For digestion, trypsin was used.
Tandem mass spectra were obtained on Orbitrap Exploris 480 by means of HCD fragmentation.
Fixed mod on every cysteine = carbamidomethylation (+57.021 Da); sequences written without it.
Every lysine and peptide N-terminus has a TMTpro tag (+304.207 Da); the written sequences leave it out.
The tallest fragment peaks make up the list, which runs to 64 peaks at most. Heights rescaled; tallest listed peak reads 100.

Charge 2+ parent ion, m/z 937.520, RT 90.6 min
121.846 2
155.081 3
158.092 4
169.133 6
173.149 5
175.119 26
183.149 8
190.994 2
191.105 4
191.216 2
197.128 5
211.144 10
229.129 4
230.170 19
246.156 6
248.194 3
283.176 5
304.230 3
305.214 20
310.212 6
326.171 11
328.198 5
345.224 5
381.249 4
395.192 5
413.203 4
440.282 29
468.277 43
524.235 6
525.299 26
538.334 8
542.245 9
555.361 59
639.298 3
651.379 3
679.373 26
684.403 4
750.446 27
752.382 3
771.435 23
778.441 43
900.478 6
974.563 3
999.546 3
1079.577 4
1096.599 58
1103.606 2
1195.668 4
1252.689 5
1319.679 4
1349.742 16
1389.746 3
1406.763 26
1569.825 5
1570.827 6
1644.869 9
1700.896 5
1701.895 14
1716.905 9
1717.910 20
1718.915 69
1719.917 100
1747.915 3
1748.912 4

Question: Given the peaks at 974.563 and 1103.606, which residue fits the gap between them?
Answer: The spacing of 129.043 matches glutamate (E), whose residue mass is 129.043.

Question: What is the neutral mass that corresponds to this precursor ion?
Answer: Applying (m/z − 1.00728) × 2 yields 1873.025 Da.

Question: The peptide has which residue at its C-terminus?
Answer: Arginine, written R.

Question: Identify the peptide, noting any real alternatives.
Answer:
  YGPGVPVESEPIVAR, probability 99%

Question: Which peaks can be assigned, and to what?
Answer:
155.081  int(GP)
158.092  y1-17
169.133  int(VP-28)
175.119  y1
183.149  int(PI-28)
197.128  int(VP)
211.144  int(PI)
229.129  y2-17
246.156  y2
305.214  cleaved tag
310.212  int(PIV)
326.171  int(PVE)
328.198  y3-17
345.224  y3
381.249  int(PIVA)
413.203  int(PVES)
440.282  a1
468.277  b1
525.299  b2
538.334  y5-17
542.245  int(PVESE)
555.361  y5
639.298  int(PVESEP)
651.379  a4
679.373  b4
684.403  y6
750.446  a5
771.435  y7
778.441  b5
900.478  y8
974.563  b7
999.546  y9
1079.577  y10-17
1096.599  y10
1103.606  b8
1195.668  y11
1252.689  y12
1319.679  b10
1349.742  y13
1389.746  y14-17
1406.763  y14